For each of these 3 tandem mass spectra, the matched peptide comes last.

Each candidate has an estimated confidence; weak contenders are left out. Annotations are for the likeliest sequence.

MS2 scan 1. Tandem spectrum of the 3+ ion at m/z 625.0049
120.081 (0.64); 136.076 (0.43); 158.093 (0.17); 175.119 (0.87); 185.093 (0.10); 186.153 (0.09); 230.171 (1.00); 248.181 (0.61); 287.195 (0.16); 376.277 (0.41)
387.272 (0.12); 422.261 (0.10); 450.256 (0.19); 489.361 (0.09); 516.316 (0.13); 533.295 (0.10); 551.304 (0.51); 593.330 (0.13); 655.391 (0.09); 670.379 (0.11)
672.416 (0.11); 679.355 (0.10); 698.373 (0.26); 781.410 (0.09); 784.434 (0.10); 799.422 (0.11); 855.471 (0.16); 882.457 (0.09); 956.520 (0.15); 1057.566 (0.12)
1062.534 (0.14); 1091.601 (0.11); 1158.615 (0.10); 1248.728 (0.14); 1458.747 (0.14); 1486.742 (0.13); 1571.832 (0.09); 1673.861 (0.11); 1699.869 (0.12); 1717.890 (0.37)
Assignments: 230.171 (whole tag); 175.119 (y1); 120.081 (imm. F); 551.304 (b3); 136.076 (imm. Y); 698.373 (b4); 450.256 (b2); 158.093 (y1-NH3); 855.471 (y7-NH3); 287.195 (b1); 956.520 (y8-NH3); 1458.747 (a11); 1486.742 (b11); 516.316 (y4); 387.272 (y3); 1057.566 (y9-NH3); 799.422 (b5); 672.416 (y5); 670.379 (a4); 533.295 (b3-H2O); 679.355 (b10^2); 784.434 (y6-NH3); 1158.615 (y10-NH3); 422.261 (a2); 882.457 (b6-H2O); 781.410 (b5-H2O); 655.391 (y5-NH3)
Best match: [+229.1629]-GYTFTTTAEREIVR (confident, 99%)
Chemical formula: C80[13C]4H134N21[15N]O26 | Precursor error: -0.8 ppm | Observed mass: 1871.993 Da

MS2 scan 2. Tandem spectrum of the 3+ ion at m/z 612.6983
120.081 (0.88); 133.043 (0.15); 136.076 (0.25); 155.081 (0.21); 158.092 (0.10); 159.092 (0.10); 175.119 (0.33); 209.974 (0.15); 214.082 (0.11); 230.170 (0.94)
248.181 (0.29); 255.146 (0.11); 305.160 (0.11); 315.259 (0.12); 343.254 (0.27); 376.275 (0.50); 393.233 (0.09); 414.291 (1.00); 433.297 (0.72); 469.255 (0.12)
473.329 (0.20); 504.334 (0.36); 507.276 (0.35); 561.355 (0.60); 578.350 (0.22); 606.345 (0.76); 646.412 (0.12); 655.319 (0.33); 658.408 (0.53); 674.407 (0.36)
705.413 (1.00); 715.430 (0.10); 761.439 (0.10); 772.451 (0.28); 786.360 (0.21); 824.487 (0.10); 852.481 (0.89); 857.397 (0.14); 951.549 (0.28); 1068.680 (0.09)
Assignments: 705.413 (b4); 230.170 (whole tag); 852.481 (b5); 120.081 (imm. F); 606.345 (b3); 433.297 (y2); 561.355 (y4); 658.408 (y5); 376.275 (y1); 504.334 (y3); 507.276 (b2); 772.451 (y7); 951.549 (b6); 136.076 (imm. Y); 578.350 (a3); 155.081 (internal-GP); 715.430 (y6); 824.487 (a5); 393.233 (b1)
Best match: [+229.1629]-YNVVFVLGGPGAGK[+229.1629] (confident, 99%)
Chemical formula: C81[13C]8H140N18[15N]2O21 | Precursor error: +1.1 ppm | Observed mass: 1835.073 Da

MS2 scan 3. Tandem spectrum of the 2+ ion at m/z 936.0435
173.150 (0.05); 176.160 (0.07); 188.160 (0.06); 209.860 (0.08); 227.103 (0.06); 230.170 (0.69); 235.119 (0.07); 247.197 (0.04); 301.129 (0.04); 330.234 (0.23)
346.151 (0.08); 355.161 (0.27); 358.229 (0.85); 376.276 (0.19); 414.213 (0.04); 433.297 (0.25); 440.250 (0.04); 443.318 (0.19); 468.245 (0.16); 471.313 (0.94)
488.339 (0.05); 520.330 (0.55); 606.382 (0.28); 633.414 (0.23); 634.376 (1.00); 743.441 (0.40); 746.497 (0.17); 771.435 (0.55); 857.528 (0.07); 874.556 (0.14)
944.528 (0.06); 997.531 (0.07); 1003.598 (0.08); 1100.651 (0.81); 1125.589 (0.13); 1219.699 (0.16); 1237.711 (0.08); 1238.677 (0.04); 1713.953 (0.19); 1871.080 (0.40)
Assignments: 634.376 (b3); 471.313 (b2); 358.229 (b1); 1100.651 (y8); 230.170 (whole tag); 771.435 (b4); 520.330 (y3); 743.441 (a4); 1871.080 (p); 606.382 (a3); 355.161 (internal-PEQ); 433.297 (y2); 330.234 (a1); 633.414 (y4); 443.318 (a2); 376.276 (y1); 746.497 (y5); 1219.699 (y9-H2O); 468.245 (internal-PEQL); 874.556 (y6); 1125.589 (b7); 1003.598 (y7); 1237.711 (y9); 235.119 (internal-HP); 857.528 (y6-NH3); 997.531 (b6); 227.103 (internal-PE); 301.129 (internal-YH); 414.213 (internal-LYH); 1238.677 (b8)
Best match: [+229.1629]-QLYHPEQLISGK[+229.1629] (confident, 99%)
Chemical formula: C80[13C]8H141N19[15N]2O23 | Precursor error: +0.3 ppm | Observed mass: 1870.072 Da

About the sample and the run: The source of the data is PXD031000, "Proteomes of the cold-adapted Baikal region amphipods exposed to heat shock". Sample details: organism: Eulimnogammarus verrucosus; material: whole body; mixed conditions: heat shock (24.6 °C, 24 h), control 6 °C before and after exposition, pooled reference. The peptides result from digestion with trypsin. Which instrument? Q Exactive. Note that fragments of known charge are reported as if singly charged.